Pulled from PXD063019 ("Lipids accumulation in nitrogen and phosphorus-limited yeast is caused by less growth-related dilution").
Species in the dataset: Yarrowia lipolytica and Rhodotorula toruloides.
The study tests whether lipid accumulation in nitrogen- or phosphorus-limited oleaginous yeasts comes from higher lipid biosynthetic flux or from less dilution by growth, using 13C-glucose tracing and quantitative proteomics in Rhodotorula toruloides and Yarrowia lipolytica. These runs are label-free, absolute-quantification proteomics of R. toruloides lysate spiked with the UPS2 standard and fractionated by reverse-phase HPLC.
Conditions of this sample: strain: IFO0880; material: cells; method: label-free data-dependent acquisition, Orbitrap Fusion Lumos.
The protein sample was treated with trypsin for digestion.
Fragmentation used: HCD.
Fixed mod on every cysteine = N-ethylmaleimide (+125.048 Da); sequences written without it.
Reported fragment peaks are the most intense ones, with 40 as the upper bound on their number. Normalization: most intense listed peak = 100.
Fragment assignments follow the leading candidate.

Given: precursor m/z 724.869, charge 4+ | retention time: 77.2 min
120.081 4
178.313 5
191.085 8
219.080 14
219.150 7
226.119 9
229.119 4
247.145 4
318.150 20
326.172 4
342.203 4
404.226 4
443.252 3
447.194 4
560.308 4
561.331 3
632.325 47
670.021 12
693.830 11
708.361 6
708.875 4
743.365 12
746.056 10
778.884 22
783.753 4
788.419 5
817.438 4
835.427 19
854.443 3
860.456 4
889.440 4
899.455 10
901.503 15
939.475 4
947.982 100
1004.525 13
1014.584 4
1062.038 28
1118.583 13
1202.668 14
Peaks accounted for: y3 (404.23); y13^2 (693.83); y14^2 (743.37); y15^2 (778.88); y16^2 (835.43); y17^2 (899.46); y18^2 (947.98); y18^3 (632.33); y19^2 (1004.53); y19^3 (670.02); y20^2 (1062.04); y20^3 (708.36); y21^2 (1118.58); y21^3 (746.06); y22^3 (783.75); y23^3 (817.44); y24^3 (860.46); b2 (219.08); b3 (318.15); b4 (447.19); b8 (889.44); y18-NH3^2 (939.48); a2 (191.09); prec-CH4SO^4 (708.88); internal PQ (226.12); internal VE (229.12); internal DLP (326.17); internal LLD (342.20); internal VETL (443.25)
Candidates, best first: {"M[Oxidation]AVETLLDLPQLAVSHASASGNRDQTR": "99%"}
Explained intensity: 85%; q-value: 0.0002; Observed mass: 2895.447 Da